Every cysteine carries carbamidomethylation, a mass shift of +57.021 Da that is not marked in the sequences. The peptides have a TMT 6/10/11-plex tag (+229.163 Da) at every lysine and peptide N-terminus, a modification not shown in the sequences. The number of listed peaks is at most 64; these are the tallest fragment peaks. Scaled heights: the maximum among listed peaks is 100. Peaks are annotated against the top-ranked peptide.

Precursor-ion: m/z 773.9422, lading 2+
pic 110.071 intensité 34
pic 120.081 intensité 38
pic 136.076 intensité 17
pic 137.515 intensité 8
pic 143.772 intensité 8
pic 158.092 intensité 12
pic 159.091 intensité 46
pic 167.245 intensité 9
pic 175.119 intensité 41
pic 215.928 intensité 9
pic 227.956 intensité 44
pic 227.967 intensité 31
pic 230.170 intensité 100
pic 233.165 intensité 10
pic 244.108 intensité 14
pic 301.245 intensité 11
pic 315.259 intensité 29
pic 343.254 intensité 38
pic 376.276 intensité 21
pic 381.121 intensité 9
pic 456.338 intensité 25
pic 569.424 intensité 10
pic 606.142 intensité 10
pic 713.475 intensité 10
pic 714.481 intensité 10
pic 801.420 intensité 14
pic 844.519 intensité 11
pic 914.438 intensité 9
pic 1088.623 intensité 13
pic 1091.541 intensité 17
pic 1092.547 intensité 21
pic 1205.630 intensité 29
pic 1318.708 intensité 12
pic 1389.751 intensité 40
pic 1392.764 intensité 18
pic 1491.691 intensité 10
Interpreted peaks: 175.119: y1; 1091.541: y9; 343.254: b1; 456.338: b2; 569.424: b3; 713.475: b5; 844.519: b6; 158.092: y1-NH3; 315.259: a1; 159.091: immonium W; 230.170: intact tag; 1092.547: y9 iso1
Matches:
- LLLSGMWGWVR - 99%
Mods: only the fixed ones; Formula: C71[13C]4H116N17[15N]O15S; Precursor error: +0.4 ppm; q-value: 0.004; Protein: Lamin-B receptor (LBR, Q8MLV1); Taxon: Drosophila melanogaster; Observed mass: 1545.870 Da; Residues the ladder does not order: S4-G5, W7-V10

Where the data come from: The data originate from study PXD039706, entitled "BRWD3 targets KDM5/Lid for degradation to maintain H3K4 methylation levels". Taxon: Drosophila melanogaster. Recorded for this sample: material: embryos; time: 18-24 h after egg laying; extract: anti-HA immunoprecipitation; mixed conditions: BRWD3-HA IP and Oregon-R control IP, 3 replicates each. Digestion was done with trypsin. Spectra were acquired by HCD fragmentation; the instrument was Orbitrap Fusion.